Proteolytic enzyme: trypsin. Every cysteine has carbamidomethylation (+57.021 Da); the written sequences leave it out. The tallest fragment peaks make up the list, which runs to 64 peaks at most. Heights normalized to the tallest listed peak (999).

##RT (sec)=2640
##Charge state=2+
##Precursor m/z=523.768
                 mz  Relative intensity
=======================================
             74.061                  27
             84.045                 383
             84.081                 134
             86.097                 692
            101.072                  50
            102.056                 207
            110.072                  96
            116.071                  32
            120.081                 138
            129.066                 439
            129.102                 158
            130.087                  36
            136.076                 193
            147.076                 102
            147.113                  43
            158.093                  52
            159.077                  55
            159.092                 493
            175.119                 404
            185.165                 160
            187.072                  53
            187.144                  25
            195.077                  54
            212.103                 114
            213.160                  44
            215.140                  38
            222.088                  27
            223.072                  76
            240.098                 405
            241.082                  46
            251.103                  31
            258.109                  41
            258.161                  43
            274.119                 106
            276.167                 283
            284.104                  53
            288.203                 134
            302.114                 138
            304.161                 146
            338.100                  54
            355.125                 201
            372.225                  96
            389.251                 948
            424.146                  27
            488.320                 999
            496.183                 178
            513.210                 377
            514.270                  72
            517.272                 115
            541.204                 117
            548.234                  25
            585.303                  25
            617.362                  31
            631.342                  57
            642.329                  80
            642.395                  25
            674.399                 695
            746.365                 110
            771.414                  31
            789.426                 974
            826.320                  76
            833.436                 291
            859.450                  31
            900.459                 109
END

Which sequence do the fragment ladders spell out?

The precursor, m/z 523.768 with charge state 2+, has neutral mass 1045.521 Da.

The y series goes from the C-terminus, and its starting value is water plus a proton (19.018):
y1 175.119: +156.101 = R
y2 276.167: +101.048 = T
y3 389.251: +113.084 = L/I
y4 488.320: +99.069 = V
y5 674.399: +186.079 = W
y6 789.426: +115.027 = D
MH+ exceeds the last y ion by 257.10, corresponding to perhaps A + W, or C(+57.02) + P, or E + Q (order unknown)

These singly charged ions give only part of the sequence: <gap 257.10>DWVLTR. Leu and Ile weigh the same, so both are written L.

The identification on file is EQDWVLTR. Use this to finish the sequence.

The gap of 257.10 is EQ, calculated 257.101.
Whole peptide: calculated 1045.519 Da, measured 1045.521.

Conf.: 0.99
Fragment matches:
175.12  y1
276.17  y2
389.25  y3
488.32  y4
674.40  y5
789.43  y6
258.11  b2
158.09  y1-NH3
372.23  y3-NH3
771.41  y6-H2O
900.46  y7-NH3
240.10  b2-H2O
241.08  b2-NH3
355.13  b3-H2O
541.20  b4-H2O
102.06  a1
185.17  internal VL-CO
187.14  internal LT-CO
213.16  internal VL
215.14  internal LT
274.12  internal DW-CO
302.11  internal DW
514.27  internal DWVL
74.06  immonium T
84.05  immonium E-H2O
86.10  immonium L/I
101.07  immonium Q
159.09  immonium W